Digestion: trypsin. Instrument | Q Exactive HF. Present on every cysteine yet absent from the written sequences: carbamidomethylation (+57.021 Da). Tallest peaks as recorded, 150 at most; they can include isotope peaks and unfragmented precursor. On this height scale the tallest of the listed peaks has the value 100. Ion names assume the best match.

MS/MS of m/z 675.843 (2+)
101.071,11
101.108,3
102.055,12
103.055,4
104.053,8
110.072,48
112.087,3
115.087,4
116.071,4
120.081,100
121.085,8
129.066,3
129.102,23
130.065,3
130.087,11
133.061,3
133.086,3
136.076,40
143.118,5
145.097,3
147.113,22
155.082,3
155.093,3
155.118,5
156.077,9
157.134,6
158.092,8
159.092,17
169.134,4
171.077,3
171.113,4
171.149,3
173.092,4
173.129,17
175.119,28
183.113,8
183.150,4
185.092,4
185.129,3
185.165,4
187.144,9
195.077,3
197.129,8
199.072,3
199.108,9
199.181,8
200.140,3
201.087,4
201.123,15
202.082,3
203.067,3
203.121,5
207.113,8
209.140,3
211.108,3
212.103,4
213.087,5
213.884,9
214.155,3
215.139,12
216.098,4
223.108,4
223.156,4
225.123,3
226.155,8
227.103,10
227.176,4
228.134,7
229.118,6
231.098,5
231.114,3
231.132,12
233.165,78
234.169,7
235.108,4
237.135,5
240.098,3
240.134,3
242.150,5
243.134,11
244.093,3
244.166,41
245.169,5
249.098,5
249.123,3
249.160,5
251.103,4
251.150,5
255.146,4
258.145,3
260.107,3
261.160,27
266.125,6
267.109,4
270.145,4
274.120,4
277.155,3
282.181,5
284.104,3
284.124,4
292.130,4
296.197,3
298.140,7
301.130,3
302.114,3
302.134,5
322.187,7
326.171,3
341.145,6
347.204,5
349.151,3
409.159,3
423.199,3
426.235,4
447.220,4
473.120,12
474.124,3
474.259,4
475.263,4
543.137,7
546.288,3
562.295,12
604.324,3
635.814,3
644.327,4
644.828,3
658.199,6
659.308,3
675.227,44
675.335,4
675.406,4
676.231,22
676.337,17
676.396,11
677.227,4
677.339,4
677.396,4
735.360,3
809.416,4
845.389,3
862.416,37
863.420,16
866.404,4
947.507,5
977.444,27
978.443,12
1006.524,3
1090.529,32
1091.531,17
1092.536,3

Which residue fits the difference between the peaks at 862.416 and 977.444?
Taking the difference yields 115.028, in agreement with aspartate (D), residue mass 115.027.

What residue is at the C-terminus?
R (arginine).

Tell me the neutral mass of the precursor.
By the relation M = (m/z − 1.00728) × 2, M is 1349.671 Da.

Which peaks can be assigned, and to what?
y(1) +R = 175.119; y(3) +AT = 347.204; y(4) +Q = 475.263; y(5) +S = 562.295; y(7) +WN = 862.416; y(8) +D = 977.444; y(9) +L = 1090.529; b(2) +FI = 261.160; y(1)-NH3 = 158.092; y(6)-NH3 = 659.308; y(7)-NH3 = 845.389; y(7)-NH3++ = 423.199; a(2) = 233.165; Q immonium = 101.071; R-NH3 immonium = 112.087; F immonium = 120.081; W immonium = 159.092; F immonium isotope = 121.085; a(2) isotope = 234.169; y(7) isotope = 863.420; y(8) isotope = 978.443; y(9) isotope = 1091.531; y(9) 2nd isotope = 1092.536

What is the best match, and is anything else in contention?
FILDWNSQATR
Probability correct: 99%

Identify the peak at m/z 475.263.
Ion y(4) is the peak at m/z 475.263: the last 4 residues (QATR), charge 1+.

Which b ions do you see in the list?
b2.

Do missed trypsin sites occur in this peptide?
None present.

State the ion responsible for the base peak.
m/z 120.081 corresponds to F immonium, i.e. the immonium ion of phenylalanine.